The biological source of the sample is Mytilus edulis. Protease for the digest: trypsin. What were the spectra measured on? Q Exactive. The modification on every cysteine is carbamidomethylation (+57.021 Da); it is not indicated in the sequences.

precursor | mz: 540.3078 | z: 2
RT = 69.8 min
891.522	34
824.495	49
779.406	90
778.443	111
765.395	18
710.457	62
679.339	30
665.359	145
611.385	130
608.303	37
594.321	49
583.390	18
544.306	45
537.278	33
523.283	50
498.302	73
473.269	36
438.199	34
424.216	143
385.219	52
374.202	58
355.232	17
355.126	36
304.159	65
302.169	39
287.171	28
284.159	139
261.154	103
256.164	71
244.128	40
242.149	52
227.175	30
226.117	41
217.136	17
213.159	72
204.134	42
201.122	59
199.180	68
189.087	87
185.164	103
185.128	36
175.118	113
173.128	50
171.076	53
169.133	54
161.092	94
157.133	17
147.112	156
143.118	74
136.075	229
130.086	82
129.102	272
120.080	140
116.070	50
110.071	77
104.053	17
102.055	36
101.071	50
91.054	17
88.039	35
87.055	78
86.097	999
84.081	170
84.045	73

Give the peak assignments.
147.112 y1, 261.154 y2, 424.216 y3, 523.283 y4, 594.321 y5, 665.359 y6, 778.443 y7, 891.522 y8, 189.087 b2, 302.169 b3, 129.102 y1-H2O, 130.086 y1-NH3, 244.128 y2-NH3, 171.076 b2-H2O, 284.159 b3-H2O, 161.092 a2, 157.133 internal IA-CO, 173.128 internal SI-CO, 185.128 internal IA, 199.180 internal II-CO, 201.122 internal SI, 227.175 internal II, 242.149 internal AAV, 256.164 internal IAA, 355.232 internal IAAV, 84.081 immonium K-NH3, 86.097 immonium L/I, 87.055 immonium N, 136.075 immonium Y

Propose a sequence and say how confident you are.
TSIIAAVYNK
Estimated confidence: very high, 99%

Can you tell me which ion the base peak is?
For m/z 86.097, the assignment is immonium L/I: the immonium ion of leucine or isoleucine.